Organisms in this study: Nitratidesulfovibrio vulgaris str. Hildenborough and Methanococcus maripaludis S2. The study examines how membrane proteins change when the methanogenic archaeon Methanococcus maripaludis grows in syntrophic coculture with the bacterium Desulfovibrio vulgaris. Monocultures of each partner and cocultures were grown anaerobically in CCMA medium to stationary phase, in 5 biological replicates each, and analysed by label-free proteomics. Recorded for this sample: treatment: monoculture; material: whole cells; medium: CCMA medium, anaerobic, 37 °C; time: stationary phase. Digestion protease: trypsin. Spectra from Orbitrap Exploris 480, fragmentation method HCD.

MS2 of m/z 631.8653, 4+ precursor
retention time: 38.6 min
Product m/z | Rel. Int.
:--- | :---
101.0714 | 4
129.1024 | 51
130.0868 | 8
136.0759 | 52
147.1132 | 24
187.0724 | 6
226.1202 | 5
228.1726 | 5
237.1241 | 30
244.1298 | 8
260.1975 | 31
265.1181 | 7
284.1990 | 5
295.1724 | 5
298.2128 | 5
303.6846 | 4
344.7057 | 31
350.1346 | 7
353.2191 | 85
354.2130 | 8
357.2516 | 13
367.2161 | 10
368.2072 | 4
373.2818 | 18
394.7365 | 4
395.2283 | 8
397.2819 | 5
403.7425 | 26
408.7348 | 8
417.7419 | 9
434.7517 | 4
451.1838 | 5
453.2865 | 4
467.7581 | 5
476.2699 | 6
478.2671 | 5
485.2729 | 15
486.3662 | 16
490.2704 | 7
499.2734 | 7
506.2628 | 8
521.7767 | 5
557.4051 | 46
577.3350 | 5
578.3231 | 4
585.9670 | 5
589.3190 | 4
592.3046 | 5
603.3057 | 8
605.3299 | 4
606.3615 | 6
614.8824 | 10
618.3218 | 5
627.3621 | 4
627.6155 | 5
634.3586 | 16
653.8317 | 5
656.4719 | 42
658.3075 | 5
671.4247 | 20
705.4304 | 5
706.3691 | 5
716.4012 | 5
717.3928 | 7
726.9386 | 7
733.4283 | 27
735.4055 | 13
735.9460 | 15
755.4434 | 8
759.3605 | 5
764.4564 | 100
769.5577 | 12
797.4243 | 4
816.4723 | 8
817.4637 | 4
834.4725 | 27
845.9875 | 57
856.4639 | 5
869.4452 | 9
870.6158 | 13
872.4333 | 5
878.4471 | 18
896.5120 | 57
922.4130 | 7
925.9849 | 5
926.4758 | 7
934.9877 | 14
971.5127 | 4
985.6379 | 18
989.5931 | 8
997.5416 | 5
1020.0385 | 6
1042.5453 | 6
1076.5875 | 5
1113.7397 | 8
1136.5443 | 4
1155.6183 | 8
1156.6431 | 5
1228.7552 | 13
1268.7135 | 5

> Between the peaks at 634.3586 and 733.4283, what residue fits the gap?
That is a gap of 99.0697, so it matches valine (V) (residue mass 99.0684).

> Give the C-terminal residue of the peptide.
It is lysine (K).

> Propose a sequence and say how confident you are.
KVKDYVTYGEIDKDTLVALILK
Confidence in the match: firm, 99%

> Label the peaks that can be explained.
129.1024: y1-H2O, 130.0868: y1-NH3, 136.0759: imm(Y), 147.1132: y1, 187.0724: internal-GE, 228.1726: b2, 237.1241: internal-TY-CO, 244.1298: internal-KD, 260.1975: y2, 265.1181: internal-TY, 284.1990: internal-LVA, 298.2128: internal-ALI, 350.1346: internal-YGE, 367.2161: b6++, 373.2818: y3, 397.2819: internal-LVAL, 408.7348: b7-H2O++, 417.7419: b7++, 451.1838: internal-TYGE, 453.2865: b4-H2O, 486.3662: y4, 490.2704: b8-H2O++, 499.2734: b8++, 506.2628: internal-VKDY, 557.4051: y5, 585.9670: b15+++, 592.3046: b10++, 606.3615: a5, 614.8824: y11++, 627.3621: precursor-H2O++++, 627.6155: precursor-H2O++++ M+1, 634.3586: b5, 656.4719: y6, 671.4247: y12++, 705.4304: a6, 706.3691: b12++, 716.4012: b6-NH3, 726.9386: y13-H2O++, 733.4283: b6, 735.9460: y13++, 755.4434: y14-H2O++, 764.4564: y14++, 769.5577: y7, 816.4723: b7-H2O, 834.4725: b7, 845.9875: y15++, 869.4452: b15-H2O++, 878.4471: b15++, 896.5120: y16++, 925.9849: b16-H2O++, 926.4758: b16-NH3++, 934.9877: b16++, 985.6379: y9, 997.5416: b8, 1020.0385: b18++, 1076.5875: b19++, 1113.7397: y10, 1228.7552: y11

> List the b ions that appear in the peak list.
b2, b5, b6, b7, b8, b10, b12, b15, b16, b18 and b19.

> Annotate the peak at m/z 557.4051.
Ion: y5. m/z: 557.4051. Corresponds to the last 5 residues (ALILK), charge 1+.